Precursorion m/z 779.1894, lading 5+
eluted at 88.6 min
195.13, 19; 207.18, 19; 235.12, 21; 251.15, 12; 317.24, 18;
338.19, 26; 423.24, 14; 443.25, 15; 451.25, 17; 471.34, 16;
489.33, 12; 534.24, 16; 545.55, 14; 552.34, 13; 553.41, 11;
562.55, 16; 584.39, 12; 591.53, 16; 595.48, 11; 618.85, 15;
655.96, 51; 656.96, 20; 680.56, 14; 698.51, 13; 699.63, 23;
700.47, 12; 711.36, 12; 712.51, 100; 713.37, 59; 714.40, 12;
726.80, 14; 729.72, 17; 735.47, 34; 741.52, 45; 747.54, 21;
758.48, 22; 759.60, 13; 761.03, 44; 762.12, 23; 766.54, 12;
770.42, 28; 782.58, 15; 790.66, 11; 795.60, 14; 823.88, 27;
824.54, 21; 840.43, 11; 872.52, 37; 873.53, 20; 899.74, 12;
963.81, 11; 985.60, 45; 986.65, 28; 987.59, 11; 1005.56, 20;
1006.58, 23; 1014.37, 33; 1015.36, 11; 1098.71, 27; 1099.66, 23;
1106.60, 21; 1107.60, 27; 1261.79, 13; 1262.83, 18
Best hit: SFVHLEPM[Oxidation]SHELPC[Trioxidation]GHTQTVQAHYILNGGTLLGLK (prob. 0.65); or other (prob. 0.35)
Measured neutral mass: 3890.911 Da
Ions assigned: 712.51: b12++, 655.96: b11++, 985.60: y10, 741.52: y21+++ or y8-NH3, 761.03: b13++, 872.52: y9, 735.47: y14++, 1014.37: y19++, 986.65: y10 isotope, 1098.71: y11, 1099.66: y11 isotope, 758.48: y8, 235.12: b2, 873.53: y9 isotope, 317.24: y3, 471.34: b4, 591.53: b10++, 443.25: a4, 759.60: y8 isotope, 1261.79: y12, 899.74: y17++, 584.39: b5, 963.81: y18++

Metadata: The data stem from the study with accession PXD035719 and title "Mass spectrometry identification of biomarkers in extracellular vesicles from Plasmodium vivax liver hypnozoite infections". Digest: trypsin. Fragmentation was carried out by HCD, with Orbitrap Fusion Lumos as the instrument. Fragment m/z values are accurate only to about 0.5.